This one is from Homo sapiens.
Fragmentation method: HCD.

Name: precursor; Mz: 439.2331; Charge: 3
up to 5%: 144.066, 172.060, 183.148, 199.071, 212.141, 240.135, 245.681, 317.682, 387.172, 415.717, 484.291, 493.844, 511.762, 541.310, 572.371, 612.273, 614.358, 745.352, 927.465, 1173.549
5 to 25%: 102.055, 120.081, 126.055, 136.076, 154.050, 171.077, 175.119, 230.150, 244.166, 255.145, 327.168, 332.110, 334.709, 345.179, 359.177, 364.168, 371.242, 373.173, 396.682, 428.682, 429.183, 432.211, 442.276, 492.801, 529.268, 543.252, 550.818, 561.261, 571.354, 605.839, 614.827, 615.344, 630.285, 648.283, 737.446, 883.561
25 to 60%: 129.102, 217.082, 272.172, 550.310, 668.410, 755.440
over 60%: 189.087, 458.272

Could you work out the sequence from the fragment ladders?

The precursor at m/z 439.2331 with charge 3+ has a neutral mass of 1314.677 Da.

y ions: C-terminus first, starting mass water plus a proton (19.018):
y1 175.119: +156.101 = R
y2 272.172: +97.053 = P
y3 371.242: +99.070 = V
y4 458.272: +87.030 = S
y5 571.354: +113.082 = L/I
y6 668.410: +97.056 = P
y7 755.440: +87.030 = S
From the last y ion to the intact peptide (MH+): 560.24 = a gap (residues unknown)

b series, N-terminal end first, starting from the mass of a proton (1.007):
b2 217.082: +216.075 = a gap that could be D + T, or E + S
b3 332.110: +115.028 = D
b5 561.261: +229.151 = a gap that could be K + T
b6 648.283: +87.022 = S

Partial sequence: {216.075}D{229.151}SPLSVPR. Mass does not tell L from I, so L stands for either.

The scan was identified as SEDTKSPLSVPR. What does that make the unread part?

SE accounts for the 216.075 gap (calc. 216.075).
TK accounts for the 229.151 gap (calc. 229.143).
Total: 1314.678 Da calculated, 1314.677 Da from the precursor.

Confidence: 0.99
Annotation: 102.055 [Imm-E], 175.119 [y1], 189.087 [a2], 199.071 [b2-H2O], 212.141 [internal-TK-H2O], 217.082 [b2], 230.150 [internal-TK], 255.145 [y2-NH3], 272.172 [y2], 327.168 [internal-DTK-H2O], 332.110 [b3], 334.709 [y6++], 345.179 [internal-DTK], 364.168 [b7-H2O++], 371.242 [y3], 373.173 [b7++], 432.211 [internal-DTKS], 442.276 [y8++], 458.272 [y4], 484.291 [y9-NH3++], 492.801 [y9++], 541.310 [y10-H2O++], 550.310 [y10++], 561.261 [b5], 571.354 [y5], 614.827 [y11++], 648.283 [b6], 668.410 [y6], 755.440 [y7]